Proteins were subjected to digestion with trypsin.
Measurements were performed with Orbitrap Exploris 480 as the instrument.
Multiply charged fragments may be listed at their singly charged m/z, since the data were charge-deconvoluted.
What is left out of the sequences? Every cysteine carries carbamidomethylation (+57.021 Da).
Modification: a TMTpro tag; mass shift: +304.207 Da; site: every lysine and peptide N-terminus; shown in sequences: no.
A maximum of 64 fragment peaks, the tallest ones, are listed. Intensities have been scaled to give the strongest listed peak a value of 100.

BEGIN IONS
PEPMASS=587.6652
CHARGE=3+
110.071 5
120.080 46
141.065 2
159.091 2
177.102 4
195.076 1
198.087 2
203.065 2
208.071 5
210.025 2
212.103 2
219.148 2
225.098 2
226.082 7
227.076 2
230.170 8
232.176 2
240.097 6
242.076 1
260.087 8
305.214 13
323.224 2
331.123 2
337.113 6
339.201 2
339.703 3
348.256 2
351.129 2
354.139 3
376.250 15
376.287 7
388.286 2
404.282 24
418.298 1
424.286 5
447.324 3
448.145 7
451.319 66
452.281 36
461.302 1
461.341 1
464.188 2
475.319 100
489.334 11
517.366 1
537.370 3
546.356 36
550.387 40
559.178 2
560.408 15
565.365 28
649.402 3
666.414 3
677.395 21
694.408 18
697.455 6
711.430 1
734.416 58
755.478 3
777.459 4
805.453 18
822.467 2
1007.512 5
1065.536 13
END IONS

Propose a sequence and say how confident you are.
ALGMGASDGFVK
Est. probability: 99%
Other candidates: n/a

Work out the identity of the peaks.
imm. F: 120.080
internal SD: 203.065
internal SDG-H2O: 242.076
internal SDG: 260.087
intact tag: 305.214
internal GASD: 331.123
a1: 348.256
b1: 376.250
y1: 451.319
a2: 461.341
b2: 489.334
b3: 546.356
y2: 550.387
a4: 649.402
b4: 677.395
y3: 697.455
b5: 734.416
a6: 777.459
b6: 805.453
b8: 1007.512

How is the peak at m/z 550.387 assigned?
The peak at m/z 550.387 is the ion y2, which here means the last 2 residues (VK), charge 1+.

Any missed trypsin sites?
Missed cleavages: none.